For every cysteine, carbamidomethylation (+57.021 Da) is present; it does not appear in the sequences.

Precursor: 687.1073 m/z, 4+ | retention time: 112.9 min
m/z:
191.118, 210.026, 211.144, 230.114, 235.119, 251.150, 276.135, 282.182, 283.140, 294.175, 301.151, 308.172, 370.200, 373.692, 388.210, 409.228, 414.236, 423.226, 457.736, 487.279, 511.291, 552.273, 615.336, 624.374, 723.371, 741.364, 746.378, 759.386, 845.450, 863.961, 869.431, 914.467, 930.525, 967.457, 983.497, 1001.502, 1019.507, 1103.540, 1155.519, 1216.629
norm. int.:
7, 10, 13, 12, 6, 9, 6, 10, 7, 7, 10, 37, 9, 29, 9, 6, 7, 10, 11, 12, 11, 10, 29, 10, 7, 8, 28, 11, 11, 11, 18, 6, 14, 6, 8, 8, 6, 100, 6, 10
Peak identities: y7 at 741.364, y9 at 869.431, y11 at 1103.540, y11^2 at 552.273, y12 at 1216.629, y14^2 at 723.371, y17^2 at 863.961, b2 at 251.150, b3 at 388.210, b4 at 487.279, b5 at 615.336, b5^2 at 308.172, b6 at 746.378, b6^2 at 373.692, b7 at 845.450, b7^2 at 423.226, b9 at 1019.507, b3-H2O at 370.200, b8-H2O at 914.467, b8-H2O^2 at 457.736, b9-H2O at 1001.502, internal-PL at 211.144, internal-TQ at 230.114, internal-PH at 235.119, internal-PLA at 282.182, internal-ATQ-H2O at 283.140, internal-ATQ at 301.151, internal-LATQ at 414.236, internal-PLATQ at 511.291, internal-PLATQI at 624.374
Rank 1: HLHVQMVSSPLATQIPHGAGAGYAFR, probability 90%
Modifications: none; Formula: C123H189N37O33S; Error: +1.2 ppm; Explained intensity: 85%; Protein match: 2-oxoisovalerate dehydrogenase subunit alpha (LtaPh_2116300, A0A640KG17); Position in protein: 218-243; Taxon: Leishmania tarentolae

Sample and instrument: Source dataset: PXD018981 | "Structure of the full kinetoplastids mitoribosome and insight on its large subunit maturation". The study covers Leishmania tarentolae and Trypanosoma cruzi cruzi. The protease used was trypsin. Note that the data were acquired on Q Exactive with HCD fragmentation.